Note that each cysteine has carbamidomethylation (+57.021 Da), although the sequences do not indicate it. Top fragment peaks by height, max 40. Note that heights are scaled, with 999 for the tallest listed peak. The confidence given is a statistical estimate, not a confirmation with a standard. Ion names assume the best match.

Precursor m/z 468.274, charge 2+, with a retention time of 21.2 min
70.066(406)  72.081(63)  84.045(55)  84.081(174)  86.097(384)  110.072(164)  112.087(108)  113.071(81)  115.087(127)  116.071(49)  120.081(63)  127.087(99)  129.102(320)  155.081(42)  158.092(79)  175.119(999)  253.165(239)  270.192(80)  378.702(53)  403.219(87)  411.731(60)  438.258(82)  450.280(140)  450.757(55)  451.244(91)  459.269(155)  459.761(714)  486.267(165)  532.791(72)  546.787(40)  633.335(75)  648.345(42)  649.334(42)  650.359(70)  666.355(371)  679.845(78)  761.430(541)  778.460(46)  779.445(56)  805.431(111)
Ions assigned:
* 175.12 = y1
* 450.28 = y3
* 666.36 = y5
* 411.73 = y6(2+)
* 270.19 = b2
* 486.27 = b4
* 633.34 = b5
* 761.43 = b6
* 158.09 = y1-NH3
* 648.35 = y5-H2O
* 649.33 = y5-NH3
* 805.43 = y6-NH3
* 403.22 = y6-NH3(2+)
* 253.17 = b2-NH3
* 459.27 = precursor-H2O(2+)
* 459.76 = precursor-NH3(2+)
* 84.05 = imm(E-H2O)
* 84.08 = imm(K-NH3)
* 86.10 = imm(L/I)
* 112.09 = imm(R-NH3)
* 120.08 = imm(F)
First choice: IRSEFKR [almost certain, 99%]
Modified residues: none
Calculated monoisotopic mass: 934.5348 Da
Intensity explained: 70%
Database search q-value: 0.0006
Observed mass: 934.533 Da
Residues the ladder does not order: S3-E4

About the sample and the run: Taxon: Homo sapiens. The sample: material: healthy skin; clinical group: healthy volunteer. Digestion enzyme: trypsin. Spectra were recorded on Q Exactive using HCD fragmentation.